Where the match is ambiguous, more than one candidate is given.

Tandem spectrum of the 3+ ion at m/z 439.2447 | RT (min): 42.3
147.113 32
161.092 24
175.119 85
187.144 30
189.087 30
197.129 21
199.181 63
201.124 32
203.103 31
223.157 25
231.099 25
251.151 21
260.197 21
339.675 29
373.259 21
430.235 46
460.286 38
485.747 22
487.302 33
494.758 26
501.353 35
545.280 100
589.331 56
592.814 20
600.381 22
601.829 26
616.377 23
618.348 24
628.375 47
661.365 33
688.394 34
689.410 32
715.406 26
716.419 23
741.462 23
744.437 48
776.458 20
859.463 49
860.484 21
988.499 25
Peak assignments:
  175.119 y1
  373.259 y3
  501.353 y4
  616.377 y5
  744.437 y6
  859.463 y7
  430.235 y7^2+
  988.499 y8
  494.758 y8^2+
  545.280 y9^2+
  601.829 y10^2+
  485.747 y8-H2O^2+
  592.814 y10-H2O^2+
  199.181 a2
  203.103 internal TE-CO
  231.099 internal TE
Peptide matches:
- ILTEDQDKVVR | 99%
Modifications: none
Elemental formula: C56H98N16O20
Theoretical neutral mass: 1314.7143 Da
Error: -1.6 ppm
Matched intensity: 48%
Cleavages seen: 9 of 10
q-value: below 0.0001
Source protein: Mitogen-activated protein kinase kinase kinase 5 (Map3k5, O35099)
Order not shown by the fragments: none

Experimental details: The sample material stems from Mus musculus. Protein digestion was performed with trypsin. MS instrument: Orbitrap Exploris 480 | fragmentation: HCD.